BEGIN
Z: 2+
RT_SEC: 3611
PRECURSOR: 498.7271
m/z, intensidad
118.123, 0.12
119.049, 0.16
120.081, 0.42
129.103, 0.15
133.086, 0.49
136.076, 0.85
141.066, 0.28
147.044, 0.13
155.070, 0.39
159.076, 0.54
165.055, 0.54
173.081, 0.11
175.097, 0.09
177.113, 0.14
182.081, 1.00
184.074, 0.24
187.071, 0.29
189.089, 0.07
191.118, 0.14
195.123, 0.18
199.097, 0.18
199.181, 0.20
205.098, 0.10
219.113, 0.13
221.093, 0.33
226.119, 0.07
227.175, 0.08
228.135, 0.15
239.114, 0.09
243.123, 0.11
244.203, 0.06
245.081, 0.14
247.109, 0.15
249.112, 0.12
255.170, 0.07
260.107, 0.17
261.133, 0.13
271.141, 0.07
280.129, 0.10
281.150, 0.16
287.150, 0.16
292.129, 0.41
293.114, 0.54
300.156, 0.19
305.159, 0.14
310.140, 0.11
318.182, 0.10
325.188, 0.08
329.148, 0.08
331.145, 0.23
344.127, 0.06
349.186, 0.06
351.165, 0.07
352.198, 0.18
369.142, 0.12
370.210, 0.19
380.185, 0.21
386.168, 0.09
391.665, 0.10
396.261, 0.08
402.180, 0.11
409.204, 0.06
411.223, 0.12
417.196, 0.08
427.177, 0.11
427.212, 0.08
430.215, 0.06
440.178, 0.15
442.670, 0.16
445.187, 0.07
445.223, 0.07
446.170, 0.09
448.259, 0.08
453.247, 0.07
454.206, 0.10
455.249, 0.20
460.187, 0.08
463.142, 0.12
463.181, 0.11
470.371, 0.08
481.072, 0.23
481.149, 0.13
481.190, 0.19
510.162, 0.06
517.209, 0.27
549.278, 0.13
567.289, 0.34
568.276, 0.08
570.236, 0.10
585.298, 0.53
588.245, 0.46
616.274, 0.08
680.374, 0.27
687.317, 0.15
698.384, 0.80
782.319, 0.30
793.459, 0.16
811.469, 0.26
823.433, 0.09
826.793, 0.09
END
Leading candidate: DAMQAAVQY - confident
Formula: C42H65N11O15S | Theoretical neutral mass: 995.4382 Da | Mass error: +1.4 ppm | Explained intensity: 29% | Backbone bonds with an ion: 6 of 8 | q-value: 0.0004 | Neutral mass: 995.440 Da | Order taken from the database: D1-A2, M3-Q4
Marked peaks: 136.08 = Imm-Y; 159.08 = a2; 182.08 = y1; 187.07 = b2; 271.14 = QAA internal; 292.13 = y2-18; 293.11 = y2-17; 310.14 = y2; 331.15 = AMQ internal; 370.21 = QAAV internal; 402.18 = AMQA internal; 409.20 = y3; 446.17 = b4; 517.21 = b5; 570.24 = b6-18; 588.25 = b6; 687.32 = b7

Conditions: The sample comes from Homo sapiens. Experimental condition: material: primary tumor tissue (sigmoid colon); clinical group: colon adenocarcinoma; extract: HLA class I peptides (W6/32 immunoprecipitation). The spectra come from peptides that were not subjected to protease digestion. Mass spectrometer: Orbitrap Ascend.